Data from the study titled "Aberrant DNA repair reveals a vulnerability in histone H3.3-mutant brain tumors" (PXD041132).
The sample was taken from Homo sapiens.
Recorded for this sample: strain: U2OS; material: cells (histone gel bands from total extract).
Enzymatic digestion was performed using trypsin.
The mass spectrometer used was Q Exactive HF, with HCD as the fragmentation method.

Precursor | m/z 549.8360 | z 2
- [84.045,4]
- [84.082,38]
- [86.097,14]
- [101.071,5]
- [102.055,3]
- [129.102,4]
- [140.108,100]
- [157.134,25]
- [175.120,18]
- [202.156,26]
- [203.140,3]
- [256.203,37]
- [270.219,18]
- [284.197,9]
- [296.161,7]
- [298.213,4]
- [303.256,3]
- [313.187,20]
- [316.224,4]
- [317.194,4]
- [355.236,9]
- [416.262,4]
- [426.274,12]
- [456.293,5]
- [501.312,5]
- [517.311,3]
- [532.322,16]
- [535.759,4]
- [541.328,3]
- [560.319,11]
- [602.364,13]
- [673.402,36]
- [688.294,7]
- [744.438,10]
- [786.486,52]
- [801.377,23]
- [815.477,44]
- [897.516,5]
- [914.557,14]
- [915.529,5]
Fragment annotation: {"84.05": "imm(Q-NH3)", "86.10": "imm(L/I)", "101.07": "imm(Q)", "157.13": "a_1", "175.12": "y_1", "256.20": "a_2", "284.20": "b_2", "355.24": "b_3", "426.27": "b_4", "541.33": "p-NH3++", "560.32": "y_5", "673.40": "y_6", "744.44": "y_7", "815.48": "y_8", "897.52": "y_9-NH3"}
Interpretation: K(prop)VAAISVAQR (prob. 0.85); (prop)-KVAAISVAQR (prob. 0.05)
Modified residues: propionylation on K1 | Elemental formula: C48H87N15O14 | Theoretical neutral mass: 1097.6557 Da | Share of listed intensity explained: 39% | Protein's organism: Homo sapiens | Precursor neutral mass: 1097.657 Da | Order not shown by the fragments: K1-V2, S6-Q9